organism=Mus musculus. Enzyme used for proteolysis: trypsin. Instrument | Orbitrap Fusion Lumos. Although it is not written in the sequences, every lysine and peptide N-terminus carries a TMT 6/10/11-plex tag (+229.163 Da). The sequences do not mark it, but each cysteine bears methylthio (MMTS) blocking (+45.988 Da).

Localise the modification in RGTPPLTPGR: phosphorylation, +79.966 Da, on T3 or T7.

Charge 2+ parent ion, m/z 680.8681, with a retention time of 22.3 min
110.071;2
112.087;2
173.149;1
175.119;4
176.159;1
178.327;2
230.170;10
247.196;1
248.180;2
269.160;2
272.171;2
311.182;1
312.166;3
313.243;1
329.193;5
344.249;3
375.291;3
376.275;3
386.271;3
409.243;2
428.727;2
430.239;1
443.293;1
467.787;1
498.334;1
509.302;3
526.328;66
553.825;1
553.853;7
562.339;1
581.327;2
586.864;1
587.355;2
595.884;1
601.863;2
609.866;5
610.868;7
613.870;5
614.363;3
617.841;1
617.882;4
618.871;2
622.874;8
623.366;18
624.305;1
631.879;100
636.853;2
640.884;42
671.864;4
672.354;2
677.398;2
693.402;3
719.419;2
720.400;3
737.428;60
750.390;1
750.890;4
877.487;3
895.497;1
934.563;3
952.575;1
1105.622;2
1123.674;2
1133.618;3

y(4) at 430.239, b(3) at 624.305 and y(7) at 737.428 can be matched with the modification on T3, but not with it on T7. T3 is the site: RGT[+79.9663]PPLTPGR.

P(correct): 99%
Matched peaks:
  112.09 R-NH3 immonium
  175.12 y(1)
  230.17 intact tag
  311.18 y(3)-H2O
  312.17 y(3)-NH3
  329.19 y(3)
  386.27 b(1)
  409.24 int. PPLT
  430.24 y(4)
  443.29 b(2)
  467.79 b(7)-H3PO4 2+
  526.33 b(3)-H3PO4
  624.31 b(3)
  631.88 prec-H3PO4 2+
  671.86 prec-H2O 2+
  672.35 prec-NH3 2+
  719.42 y(7)-H2O
  720.40 y(7)-NH3
  737.43 y(7)
  877.49 y(9)-H3PO4
  934.56 b(7)-H3PO4